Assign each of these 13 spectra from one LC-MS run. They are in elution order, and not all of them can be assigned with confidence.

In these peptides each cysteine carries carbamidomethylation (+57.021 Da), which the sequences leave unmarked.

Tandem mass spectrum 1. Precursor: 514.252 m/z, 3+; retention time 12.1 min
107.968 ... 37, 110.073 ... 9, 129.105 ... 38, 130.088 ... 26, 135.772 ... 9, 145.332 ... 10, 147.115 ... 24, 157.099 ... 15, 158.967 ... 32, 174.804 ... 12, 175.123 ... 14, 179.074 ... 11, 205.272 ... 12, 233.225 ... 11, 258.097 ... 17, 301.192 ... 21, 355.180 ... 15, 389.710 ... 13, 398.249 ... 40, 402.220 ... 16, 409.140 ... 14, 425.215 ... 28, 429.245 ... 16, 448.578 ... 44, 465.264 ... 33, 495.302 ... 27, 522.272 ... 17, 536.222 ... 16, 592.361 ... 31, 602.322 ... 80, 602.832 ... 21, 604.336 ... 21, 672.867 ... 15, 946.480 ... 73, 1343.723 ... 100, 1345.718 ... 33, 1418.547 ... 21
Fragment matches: 147.115 (y1), 301.192 (y3), 398.249 (y4), 495.302 (y5), 592.361 (y6), 425.215 (y8^2), 602.322 (y11^2), 157.099 (b2), 536.222 (b5), 130.088 (y1-NH3), 1343.723 (y13-H3PO4), 129.105 (a2)
Candidate peptides:
- VGT[Phospho]PTRPCPPPPGK	98%
Molecular formula: C64H106N19O21PS; Backbone bonds with an ion: 9 of 13; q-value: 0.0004; Neutral mass: 1539.734 Da

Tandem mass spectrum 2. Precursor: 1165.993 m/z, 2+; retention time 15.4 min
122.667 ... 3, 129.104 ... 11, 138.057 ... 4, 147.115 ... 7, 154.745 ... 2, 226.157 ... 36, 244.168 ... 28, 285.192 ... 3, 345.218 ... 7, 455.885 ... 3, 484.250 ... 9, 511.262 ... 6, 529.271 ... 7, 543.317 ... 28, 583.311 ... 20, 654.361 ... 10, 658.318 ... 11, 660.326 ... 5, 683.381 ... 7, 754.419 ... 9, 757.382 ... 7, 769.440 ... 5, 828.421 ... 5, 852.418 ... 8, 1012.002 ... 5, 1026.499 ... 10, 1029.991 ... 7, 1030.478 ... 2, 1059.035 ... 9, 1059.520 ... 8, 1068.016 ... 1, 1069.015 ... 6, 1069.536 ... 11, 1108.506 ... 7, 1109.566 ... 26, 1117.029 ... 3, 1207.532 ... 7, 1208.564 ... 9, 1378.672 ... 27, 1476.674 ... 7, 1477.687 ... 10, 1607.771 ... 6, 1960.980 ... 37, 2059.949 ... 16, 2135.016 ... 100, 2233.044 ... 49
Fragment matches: 147.115 (y1), 244.168 (y2), 345.218 (y3), 543.317 (y5), 1207.532 (y11), 529.271 (b5), 658.318 (b6), 757.382 (b7), 828.421 (b8), 129.104 (y1-H2O), 226.157 (y2-H2O), 683.381 (y7-H3PO4), 754.419 (y8-H3PO4), 1109.566 (y11-H3PO4), 1476.674 (y14-H3PO4), 1029.991 (y19-H3PO4^2), 511.262 (b5-H2O), 1026.499 (b10-H3PO4), 1117.029 (prec-H3PO4^2), 484.250 (internal-PKEE), 1477.687 (y14-H3PO4 M+1)
Candidate peptides:
- SSPKEEVAS[Phospho]EPEEAAS[Phospho]PTTPK	99%
Molecular formula: C91H149N23O44P2; Backbone bonds with an ion: 9 of 20; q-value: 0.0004; Neutral mass: 2329.971 Da

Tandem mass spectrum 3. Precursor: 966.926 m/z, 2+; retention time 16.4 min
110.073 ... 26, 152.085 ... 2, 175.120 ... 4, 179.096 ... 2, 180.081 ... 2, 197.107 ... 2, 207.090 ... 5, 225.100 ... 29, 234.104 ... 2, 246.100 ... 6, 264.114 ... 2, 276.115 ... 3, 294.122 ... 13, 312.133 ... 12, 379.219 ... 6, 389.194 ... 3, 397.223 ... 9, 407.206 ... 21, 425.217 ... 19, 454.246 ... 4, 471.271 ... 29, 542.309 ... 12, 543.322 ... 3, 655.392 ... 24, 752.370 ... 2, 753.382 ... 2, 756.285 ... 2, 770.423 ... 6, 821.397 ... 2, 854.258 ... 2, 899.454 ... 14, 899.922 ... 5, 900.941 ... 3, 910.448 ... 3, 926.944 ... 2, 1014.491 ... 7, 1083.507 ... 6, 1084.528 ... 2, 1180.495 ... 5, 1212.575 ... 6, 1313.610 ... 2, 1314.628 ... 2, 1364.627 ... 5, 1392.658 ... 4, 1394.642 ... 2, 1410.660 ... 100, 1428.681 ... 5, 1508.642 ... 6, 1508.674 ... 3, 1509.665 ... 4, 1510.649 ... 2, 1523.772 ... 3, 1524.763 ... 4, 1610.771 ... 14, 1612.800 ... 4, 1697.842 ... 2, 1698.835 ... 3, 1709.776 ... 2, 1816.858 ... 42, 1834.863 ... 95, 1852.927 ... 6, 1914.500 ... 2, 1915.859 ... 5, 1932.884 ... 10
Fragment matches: 175.120 (y1), 471.271 (y4), 542.309 (y5), 655.392 (y6), 770.423 (y7), 1014.491 (y9), 1508.642 (y13), 225.100 (b2), 312.133 (b3), 425.217 (b4), 752.370 (b7), 454.246 (y4-NH3), 1083.507 (y10-H3PO4), 1313.610 (y12-H3PO4), 1410.660 (y13-H3PO4), 1610.771 (y15-H3PO4), 207.090 (b2-H2O), 294.122 (b3-H2O), 407.206 (b4-H2O), 1180.495 (b11-H3PO4), 197.107 (a2), 397.223 (a4), 110.073 (immonium H)
Candidate peptides:
- HSSLPTES[Phospho]DEDIAPAQR	99%
Molecular formula: C76H122N23O34P; Backbone bonds with an ion: 10 of 16; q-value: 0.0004; Neutral mass: 1931.837 Da

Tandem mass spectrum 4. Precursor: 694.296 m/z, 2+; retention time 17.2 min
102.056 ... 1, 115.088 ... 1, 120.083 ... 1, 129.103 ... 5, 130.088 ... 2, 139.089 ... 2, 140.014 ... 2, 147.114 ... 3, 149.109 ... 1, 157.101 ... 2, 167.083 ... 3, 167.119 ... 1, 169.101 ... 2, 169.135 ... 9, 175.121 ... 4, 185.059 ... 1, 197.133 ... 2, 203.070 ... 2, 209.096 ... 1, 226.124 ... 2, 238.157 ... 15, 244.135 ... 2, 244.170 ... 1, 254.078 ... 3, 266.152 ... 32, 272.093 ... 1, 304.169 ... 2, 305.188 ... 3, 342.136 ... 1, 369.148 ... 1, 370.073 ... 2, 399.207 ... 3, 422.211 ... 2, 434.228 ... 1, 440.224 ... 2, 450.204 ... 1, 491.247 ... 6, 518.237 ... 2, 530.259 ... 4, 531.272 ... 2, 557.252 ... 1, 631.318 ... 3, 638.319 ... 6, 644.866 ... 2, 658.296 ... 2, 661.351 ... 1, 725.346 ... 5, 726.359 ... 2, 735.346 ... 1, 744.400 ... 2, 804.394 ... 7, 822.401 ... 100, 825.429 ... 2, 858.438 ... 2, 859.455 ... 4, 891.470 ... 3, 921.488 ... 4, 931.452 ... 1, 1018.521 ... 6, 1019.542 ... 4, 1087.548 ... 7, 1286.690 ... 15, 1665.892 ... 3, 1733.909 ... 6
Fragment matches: 147.114 (y1), 434.228 (y4), 491.247 (y5), 638.319 (y6), 725.346 (y7), 822.401 (y8), 1018.521 (y10), 203.070 (b2), 129.103 (y1-H2O), 130.088 (y1-NH3), 804.394 (y8-H2O), 1087.548 (y11-H3PO4), 185.059 (b2-H2O), 272.093 (b3-H3PO4), 102.056 (immonium E), 120.083 (immonium F)
Candidate peptides:
- DSS[Phospho]PVPSFGEGTK	95%
Molecular formula: C56H87N14O25P; Backbone bonds with an ion: 8 of 12; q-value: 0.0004; Neutral mass: 1386.577 Da

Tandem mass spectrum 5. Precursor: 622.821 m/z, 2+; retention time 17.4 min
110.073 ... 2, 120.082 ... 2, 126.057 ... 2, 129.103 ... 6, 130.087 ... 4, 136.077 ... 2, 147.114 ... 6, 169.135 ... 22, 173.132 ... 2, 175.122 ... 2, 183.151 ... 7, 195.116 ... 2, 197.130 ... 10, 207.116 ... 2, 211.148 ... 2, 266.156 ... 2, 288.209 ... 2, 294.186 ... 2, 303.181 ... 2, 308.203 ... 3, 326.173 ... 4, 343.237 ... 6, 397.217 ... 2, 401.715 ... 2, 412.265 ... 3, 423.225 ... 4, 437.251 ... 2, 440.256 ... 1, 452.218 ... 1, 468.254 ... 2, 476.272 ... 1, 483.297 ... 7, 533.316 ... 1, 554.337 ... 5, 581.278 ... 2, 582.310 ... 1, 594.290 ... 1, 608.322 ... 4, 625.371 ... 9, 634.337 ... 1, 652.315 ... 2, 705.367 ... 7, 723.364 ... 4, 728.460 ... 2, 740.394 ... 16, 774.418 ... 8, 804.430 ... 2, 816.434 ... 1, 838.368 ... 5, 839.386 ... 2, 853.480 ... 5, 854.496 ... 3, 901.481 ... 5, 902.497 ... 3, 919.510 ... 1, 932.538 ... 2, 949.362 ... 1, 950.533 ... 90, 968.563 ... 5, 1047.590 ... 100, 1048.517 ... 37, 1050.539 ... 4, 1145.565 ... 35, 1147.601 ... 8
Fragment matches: 147.114 (y1), 343.237 (y3), 581.278 (y5), 652.315 (y6), 838.368 (y8), 1048.517 (y10), 1145.565 (y11), 197.130 (b2), 294.186 (b3), 129.103 (y1-H2O), 130.087 (y1-NH3), 412.265 (y4-H3PO4), 483.297 (y5-H3PO4), 554.337 (y6-H3PO4), 625.371 (y7-H3PO4), 740.394 (y8-H3PO4), 853.480 (y9-H3PO4), 950.533 (y10-H3PO4), 1047.590 (y11-H3PO4), 804.430 (b9-H3PO4), 901.481 (b10-H3PO4), 169.135 (a2), 195.116 (internal-PP), 326.173 (internal-PID), 423.225 (internal-PPID)
Candidate peptides:
- VPPIDAAAS[Phospho]PVK	99%
Molecular formula: C53H90N13O19P; Backbone bonds with an ion: 8 of 11; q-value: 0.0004; Neutral mass: 1243.627 Da

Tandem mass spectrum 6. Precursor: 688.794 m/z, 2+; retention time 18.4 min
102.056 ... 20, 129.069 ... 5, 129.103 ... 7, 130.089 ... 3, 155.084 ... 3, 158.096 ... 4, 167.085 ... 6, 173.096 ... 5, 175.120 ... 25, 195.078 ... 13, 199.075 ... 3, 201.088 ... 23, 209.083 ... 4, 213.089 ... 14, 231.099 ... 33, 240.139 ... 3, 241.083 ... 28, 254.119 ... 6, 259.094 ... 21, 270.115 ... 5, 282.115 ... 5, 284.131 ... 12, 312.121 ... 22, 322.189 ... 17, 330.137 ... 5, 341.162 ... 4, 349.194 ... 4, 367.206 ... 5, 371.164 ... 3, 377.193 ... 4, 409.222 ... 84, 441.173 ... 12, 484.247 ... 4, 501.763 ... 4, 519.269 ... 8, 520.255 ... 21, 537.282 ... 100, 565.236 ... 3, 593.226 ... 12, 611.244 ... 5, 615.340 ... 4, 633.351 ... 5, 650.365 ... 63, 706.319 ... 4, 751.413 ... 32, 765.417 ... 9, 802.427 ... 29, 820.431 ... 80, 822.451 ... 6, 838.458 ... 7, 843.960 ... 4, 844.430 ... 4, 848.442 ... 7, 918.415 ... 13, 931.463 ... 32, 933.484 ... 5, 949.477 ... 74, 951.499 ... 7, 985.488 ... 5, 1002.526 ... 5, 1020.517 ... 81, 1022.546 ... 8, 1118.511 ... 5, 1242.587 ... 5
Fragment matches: 175.120 (y1), 322.189 (y2), 409.222 (y3), 537.282 (y4), 650.365 (y5), 751.413 (y6), 918.415 (y7), 259.094 (b2), 158.096 (y1-NH3), 519.269 (y4-H2O), 520.255 (y4-NH3), 367.206 (y6-H2O^2), 820.431 (y7-H3PO4), 949.477 (y8-H3PO4), 1020.517 (y9-H3PO4), 241.083 (b2-H2O), 312.121 (b3-H2O), 102.056 (a1), 231.099 (a2), 201.088 (internal-EA)
Candidate peptides:
- EEAES[Phospho]TLQSFR	99%
Molecular formula: C54H86N15O25P; Backbone bonds with an ion: 8 of 10; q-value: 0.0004; Neutral mass: 1375.573 Da

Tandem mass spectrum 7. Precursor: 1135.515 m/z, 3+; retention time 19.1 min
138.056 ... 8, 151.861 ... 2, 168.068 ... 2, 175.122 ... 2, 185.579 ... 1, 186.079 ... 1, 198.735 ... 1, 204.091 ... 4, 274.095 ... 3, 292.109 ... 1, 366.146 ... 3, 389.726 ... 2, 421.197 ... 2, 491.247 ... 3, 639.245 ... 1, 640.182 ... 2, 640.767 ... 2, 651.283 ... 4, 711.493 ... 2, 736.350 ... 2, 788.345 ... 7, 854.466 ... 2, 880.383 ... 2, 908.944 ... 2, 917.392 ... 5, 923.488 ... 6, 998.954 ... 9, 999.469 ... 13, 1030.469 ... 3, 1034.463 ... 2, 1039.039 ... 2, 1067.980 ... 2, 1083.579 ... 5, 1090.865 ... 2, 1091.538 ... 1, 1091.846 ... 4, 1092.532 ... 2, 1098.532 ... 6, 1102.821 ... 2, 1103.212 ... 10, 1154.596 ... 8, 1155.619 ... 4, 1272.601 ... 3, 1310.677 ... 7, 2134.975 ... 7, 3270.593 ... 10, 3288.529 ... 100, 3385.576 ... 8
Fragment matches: 175.122 (y1), 491.247 (y4), 651.283 (y5), 788.345 (y6), 917.392 (y7), 1030.469 (y8), 1272.601 (y10), 736.350 (y12^2), 998.954 (y19^2), 854.466 (b10), 1083.579 (b13), 1154.596 (b14), 923.488 (b11-H2O), 1310.677 (b16-H3PO4)
Candidate peptides:
- RPAASSAAAASAAASS[Phospho]PAGGGGEAQELLEHCGVCR	80%
- RPAASSAAAASAAAS[Phospho]SPAGGGGEAQELLEHCGVCR	10%
Too few site-determining ions to place the modification firmly.
Neutral mass: 3403.523 Da

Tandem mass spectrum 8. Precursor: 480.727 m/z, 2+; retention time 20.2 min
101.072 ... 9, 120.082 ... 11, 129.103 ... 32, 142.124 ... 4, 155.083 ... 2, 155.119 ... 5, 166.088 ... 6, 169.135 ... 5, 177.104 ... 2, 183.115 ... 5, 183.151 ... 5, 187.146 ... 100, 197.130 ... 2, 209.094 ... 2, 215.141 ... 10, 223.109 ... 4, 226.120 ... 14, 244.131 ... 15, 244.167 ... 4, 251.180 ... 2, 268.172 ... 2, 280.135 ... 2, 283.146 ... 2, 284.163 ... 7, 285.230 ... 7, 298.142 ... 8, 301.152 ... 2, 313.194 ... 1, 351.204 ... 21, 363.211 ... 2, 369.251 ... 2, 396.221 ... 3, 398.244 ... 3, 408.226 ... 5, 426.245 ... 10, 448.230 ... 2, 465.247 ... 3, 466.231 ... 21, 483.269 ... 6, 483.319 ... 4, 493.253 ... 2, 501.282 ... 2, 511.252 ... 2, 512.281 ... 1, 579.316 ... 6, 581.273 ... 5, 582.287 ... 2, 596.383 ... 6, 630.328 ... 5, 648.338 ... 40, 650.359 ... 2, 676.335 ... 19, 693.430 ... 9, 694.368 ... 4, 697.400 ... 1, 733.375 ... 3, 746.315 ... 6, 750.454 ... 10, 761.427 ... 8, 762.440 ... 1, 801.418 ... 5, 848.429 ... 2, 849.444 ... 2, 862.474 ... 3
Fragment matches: 166.088 (y1), 223.109 (y2), 351.204 (y3), 466.231 (y4), 579.316 (y5), 746.315 (y6), 215.141 (b2), 648.338 (y6-H3PO4), 761.427 (y7-H3PO4), 197.130 (b2-H2O), 284.163 (b3-H3PO4), 187.146 (a2), 244.131 (internal-DK), 301.152 (internal-DKG), 120.082 (immonium F)
Candidate peptides:
- TLS[Phospho]IDKGF	99%
Molecular formula: C40H66N9O16P; Backbone bonds with an ion: 6 of 7; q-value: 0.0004; Neutral mass: 959.439 Da

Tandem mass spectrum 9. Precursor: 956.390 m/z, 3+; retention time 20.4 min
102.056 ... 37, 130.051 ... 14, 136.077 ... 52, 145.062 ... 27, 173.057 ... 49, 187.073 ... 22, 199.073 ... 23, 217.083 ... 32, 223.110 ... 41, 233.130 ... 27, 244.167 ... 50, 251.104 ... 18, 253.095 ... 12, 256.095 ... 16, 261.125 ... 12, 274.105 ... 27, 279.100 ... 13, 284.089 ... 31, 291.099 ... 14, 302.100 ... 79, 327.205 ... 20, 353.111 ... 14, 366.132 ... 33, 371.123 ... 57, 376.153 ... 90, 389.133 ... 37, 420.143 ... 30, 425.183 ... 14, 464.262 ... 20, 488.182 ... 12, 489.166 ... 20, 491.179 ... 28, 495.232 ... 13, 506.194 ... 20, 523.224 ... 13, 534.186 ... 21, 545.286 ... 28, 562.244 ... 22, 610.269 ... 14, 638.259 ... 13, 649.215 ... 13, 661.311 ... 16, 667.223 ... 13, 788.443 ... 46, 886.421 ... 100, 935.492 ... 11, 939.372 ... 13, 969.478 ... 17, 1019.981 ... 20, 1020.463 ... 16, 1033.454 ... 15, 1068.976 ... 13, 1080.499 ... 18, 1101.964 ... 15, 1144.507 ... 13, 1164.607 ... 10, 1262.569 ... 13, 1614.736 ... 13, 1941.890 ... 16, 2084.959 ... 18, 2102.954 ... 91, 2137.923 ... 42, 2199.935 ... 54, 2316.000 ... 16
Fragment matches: 244.167 (y2), 425.183 (y3), 562.244 (y4), 661.311 (y5), 886.421 (y7), 1033.454 (y8), 1262.569 (y10), 173.057 (b2), 302.100 (b3), 389.133 (b4), 667.223 (b6), 327.205 (y3-H3PO4), 464.262 (y4-H3PO4), 788.443 (y7-H3PO4), 935.492 (y8-H3PO4), 1614.736 (y14-CH4SO), 2102.954 (y18-H3PO4), 284.089 (b3-H2O), 371.123 (b4-H2O), 534.186 (b5-H2O), 649.215 (b6-H2O), 145.062 (a2), 274.105 (a3), 187.073 (internal-GE), 199.073 (internal-ES-H2O), 217.083 (internal-ES), 223.110 (internal-SY-CO), 233.130 (internal-PY-CO), 251.104 (internal-SY), 261.125 (internal-PY), 279.100 (internal-YD), 366.132 (internal-SYD), 376.153 (internal-YDP), 491.179 (internal-DPYD), 506.194 (internal-ETQM[Oxidation]), 523.224 (internal-PYDF), 102.056 (immonium E), 136.077 (immonium Y)
Candidate peptides:
- DGESYDPYDFSEAETQM[Oxidation]PQVHT[Phospho]PK	90%
Molecular formula: C120H172N29O49PS; Backbone bonds with an ion: 11 of 23; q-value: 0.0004; Neutral mass: 2866.148 Da

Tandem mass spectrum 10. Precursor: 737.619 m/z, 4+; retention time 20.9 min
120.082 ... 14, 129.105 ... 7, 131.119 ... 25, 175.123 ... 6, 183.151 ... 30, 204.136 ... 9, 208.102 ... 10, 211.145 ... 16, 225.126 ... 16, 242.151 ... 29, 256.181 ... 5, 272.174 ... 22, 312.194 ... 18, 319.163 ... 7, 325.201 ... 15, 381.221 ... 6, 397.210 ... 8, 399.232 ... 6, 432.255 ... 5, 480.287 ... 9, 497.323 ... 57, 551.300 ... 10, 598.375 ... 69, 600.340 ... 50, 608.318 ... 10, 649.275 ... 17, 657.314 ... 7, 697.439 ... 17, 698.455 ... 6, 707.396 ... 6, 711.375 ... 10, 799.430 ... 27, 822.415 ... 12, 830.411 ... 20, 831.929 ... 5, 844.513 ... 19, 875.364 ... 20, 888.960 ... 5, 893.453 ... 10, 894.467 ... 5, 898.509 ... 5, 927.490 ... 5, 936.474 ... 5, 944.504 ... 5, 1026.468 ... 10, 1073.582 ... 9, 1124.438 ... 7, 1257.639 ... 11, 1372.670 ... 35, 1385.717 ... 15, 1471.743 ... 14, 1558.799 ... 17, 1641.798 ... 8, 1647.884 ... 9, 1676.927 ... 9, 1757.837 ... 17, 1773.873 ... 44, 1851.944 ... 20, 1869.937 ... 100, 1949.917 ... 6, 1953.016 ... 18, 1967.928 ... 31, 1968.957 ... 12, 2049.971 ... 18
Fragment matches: 204.136 (y2), 319.163 (y3), 432.255 (y4), 600.340 (y6), 799.430 (y8), 898.509 (y9), 256.181 (b2), 649.275 (b5), 875.364 (b7), 1385.717 (b11), 1773.873 (b14), 2049.971 (b16), 1372.670 (b23^2), 129.105 (y1-H2O), 711.375 (y7-NH3), 120.082 (b2-NH3^2), 325.201 (b3-H3PO4), 551.300 (b5-H3PO4), 397.210 (internal-PALD)
Candidate peptides:
- RVS[Phospho]PEPELQLRPYQM[Oxidation]EVAQPALDGK	90%
Molecular formula: C125H204N35O43PS; Backbone bonds with an ion: 11 of 24; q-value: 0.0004; Neutral mass: 2946.447 Da

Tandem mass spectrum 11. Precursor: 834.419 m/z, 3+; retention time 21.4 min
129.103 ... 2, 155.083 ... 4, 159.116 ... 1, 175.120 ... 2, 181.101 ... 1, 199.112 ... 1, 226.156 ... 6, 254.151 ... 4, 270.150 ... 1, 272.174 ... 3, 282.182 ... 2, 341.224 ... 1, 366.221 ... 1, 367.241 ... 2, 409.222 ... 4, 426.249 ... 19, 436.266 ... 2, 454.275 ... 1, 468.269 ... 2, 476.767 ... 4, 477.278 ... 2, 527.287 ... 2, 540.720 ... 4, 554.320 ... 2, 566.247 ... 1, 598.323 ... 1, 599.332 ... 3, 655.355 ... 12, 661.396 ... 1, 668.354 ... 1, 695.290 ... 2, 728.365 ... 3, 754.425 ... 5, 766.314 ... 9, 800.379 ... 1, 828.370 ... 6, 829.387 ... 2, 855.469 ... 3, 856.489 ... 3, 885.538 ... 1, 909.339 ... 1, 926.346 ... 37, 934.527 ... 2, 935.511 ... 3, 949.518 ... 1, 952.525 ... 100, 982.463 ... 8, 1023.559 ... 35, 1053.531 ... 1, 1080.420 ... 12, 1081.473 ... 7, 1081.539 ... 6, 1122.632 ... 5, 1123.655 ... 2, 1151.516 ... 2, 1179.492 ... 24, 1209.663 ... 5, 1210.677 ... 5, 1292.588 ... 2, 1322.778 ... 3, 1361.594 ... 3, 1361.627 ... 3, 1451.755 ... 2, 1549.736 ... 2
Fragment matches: 175.120 (y1), 426.249 (y4), 655.355 (y6), 754.425 (y7), 855.469 (y8), 952.525 (y9), 476.767 (y9^2), 1023.559 (y10), 1122.632 (y11), 1209.663 (y12), 766.314 (b6), 926.346 (b7), 1080.420 (b9), 540.720 (b9^2), 1179.492 (b10), 1292.588 (b11), 1549.736 (b14), 409.222 (y4-NH3), 934.527 (y9-H2O), 935.511 (y9-NH3), 828.370 (b7-H3PO4), 1361.594 (b12-H2O), 1451.755 (b14-H3PO4), 155.083 (internal-PG), 254.151 (internal-PGV), 527.287 (internal-PTVTQ)
Candidate peptides:
- RLS[Phospho]EEACPGVLSVAPTVTQPPGR	99%
Molecular formula: C103H174N31O37PS; Backbone bonds with an ion: 13 of 22; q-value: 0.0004; Neutral mass: 2500.235 Da

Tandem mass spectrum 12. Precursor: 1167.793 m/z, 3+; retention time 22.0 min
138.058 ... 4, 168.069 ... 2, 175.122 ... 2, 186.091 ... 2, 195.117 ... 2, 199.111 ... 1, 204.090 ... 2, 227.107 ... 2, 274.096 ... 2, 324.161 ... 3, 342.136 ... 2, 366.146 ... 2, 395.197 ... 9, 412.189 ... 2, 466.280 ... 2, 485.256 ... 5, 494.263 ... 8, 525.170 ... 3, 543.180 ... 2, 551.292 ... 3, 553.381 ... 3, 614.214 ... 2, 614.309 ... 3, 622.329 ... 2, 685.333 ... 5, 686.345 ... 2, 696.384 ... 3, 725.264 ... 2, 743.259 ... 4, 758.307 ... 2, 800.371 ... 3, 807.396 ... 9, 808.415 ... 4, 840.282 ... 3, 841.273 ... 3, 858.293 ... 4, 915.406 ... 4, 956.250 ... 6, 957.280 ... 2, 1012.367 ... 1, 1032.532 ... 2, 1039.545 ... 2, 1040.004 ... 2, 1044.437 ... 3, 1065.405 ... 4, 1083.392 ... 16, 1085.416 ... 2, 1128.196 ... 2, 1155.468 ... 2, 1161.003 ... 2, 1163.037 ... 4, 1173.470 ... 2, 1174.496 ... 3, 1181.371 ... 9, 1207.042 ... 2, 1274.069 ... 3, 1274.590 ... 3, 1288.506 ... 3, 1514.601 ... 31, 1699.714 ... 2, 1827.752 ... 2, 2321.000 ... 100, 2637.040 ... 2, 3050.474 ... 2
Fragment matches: 175.122 (y1), 485.256 (y3), 614.309 (y4), 685.333 (y5), 800.371 (y6), 915.406 (y7), 1044.437 (y8), 1173.470 (y9), 1288.506 (y10), 1514.601 (y12), 1699.714 (y14), 1827.752 (y16), 2321.000 (y21), 1161.003 (y21^2), 956.250 (b9), 1181.371 (b12), 1155.468 (y9-H2O), 543.180 (b6-H3PO4), 614.214 (b7-H3PO4), 743.259 (b8-H3PO4), 858.293 (b9-H3PO4), 1012.367 (b11-H3PO4), 1083.392 (b12-H3PO4), 186.091 (internal-GQ), 395.197 (internal-APPE), 412.189 (internal-GQPE), 494.263 (internal-PPEAV)
Candidate peptides:
- ADGDS[Phospho]DAEDPGAPPEAVGAGQPEDEEDDAEYFR	90%
Molecular formula: C141H202N37O66P; Backbone bonds with an ion: 14 of 32; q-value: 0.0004; Neutral mass: 3500.357 Da

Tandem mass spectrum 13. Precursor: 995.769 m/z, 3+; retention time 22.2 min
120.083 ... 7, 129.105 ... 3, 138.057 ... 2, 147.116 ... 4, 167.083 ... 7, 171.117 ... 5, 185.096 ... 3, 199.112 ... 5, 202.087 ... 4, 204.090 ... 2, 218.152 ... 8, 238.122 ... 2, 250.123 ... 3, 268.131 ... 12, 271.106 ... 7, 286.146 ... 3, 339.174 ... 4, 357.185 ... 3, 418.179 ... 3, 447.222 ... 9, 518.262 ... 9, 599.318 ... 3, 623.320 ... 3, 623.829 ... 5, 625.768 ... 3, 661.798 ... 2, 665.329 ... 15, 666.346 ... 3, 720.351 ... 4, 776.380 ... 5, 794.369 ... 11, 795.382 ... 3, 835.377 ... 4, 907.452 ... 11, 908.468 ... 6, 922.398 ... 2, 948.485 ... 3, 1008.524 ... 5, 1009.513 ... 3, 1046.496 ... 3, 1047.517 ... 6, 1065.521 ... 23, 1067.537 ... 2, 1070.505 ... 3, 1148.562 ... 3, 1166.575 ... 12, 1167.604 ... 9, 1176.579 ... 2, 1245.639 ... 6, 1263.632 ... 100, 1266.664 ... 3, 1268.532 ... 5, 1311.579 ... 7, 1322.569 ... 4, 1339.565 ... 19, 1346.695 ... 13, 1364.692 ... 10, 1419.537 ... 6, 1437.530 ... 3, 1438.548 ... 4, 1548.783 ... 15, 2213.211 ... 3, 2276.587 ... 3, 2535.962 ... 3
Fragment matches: 147.116 (y1), 218.152 (y2), 447.222 (y5), 518.262 (y6), 665.329 (y7), 794.369 (y8), 907.452 (y9), 1008.524 (y10), 1065.521 (y11), 1166.575 (y12), 1263.632 (y13), 1364.692 (y14), 1548.783 (y16), 202.087 (b2), 1437.530 (b12), 129.105 (y1-H2O), 1047.517 (y11-H2O), 1148.562 (y12-H2O), 1245.639 (y13-H2O), 623.320 (y13-H2O^2), 271.106 (b3-H3PO4), 418.179 (b4-H3PO4), 1268.532 (b11-H3PO4), 1339.565 (b12-H3PO4), 1419.537 (b12-H2O), 120.083 (immonium F)
Candidate peptides:
- SNS[Phospho]FSDEREFSAPSTPTGTLEFAGGDAK	50%
- SNSFS[Phospho]DEREFSAPSTPTGTLEFAGGDAK	30%
- SNSFSDEREFS[Phospho]APSTPTGTLEFAGGDAK	10%
- S[Phospho]NSFSDEREFSAPSTPTGTLEFAGGDAK	5%
Too few site-determining ions to place the modification firmly.
Neutral mass: 2984.285 Da

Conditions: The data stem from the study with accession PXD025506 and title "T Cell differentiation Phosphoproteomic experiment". The origin of the sample is Mus musculus. The study asks how T cell receptor, TGF-beta receptor and IL-6 receptor signals combine to shape early kinase signalling during regulatory T cell versus Th17 induction. D10.G4.1 mouse CD4+ T cells were left unactivated or stimulated for 10 min with combinations of CD3/CD28 beads, TGF-beta1 and IL-6 (four biological replicates), and phosphopeptides were quantified label-free. Conditions of this sample: strain: D10.G4.1 T cell line; material: CD4+ T cells; time: 10 min; medium: RPMI 1640 with 10% fetal bovine serum and IL-2; extract: Fe-NTA phosphopeptide enrichment of tryptic digest. Digestion: trypsin. The data come from Q Exactive HF.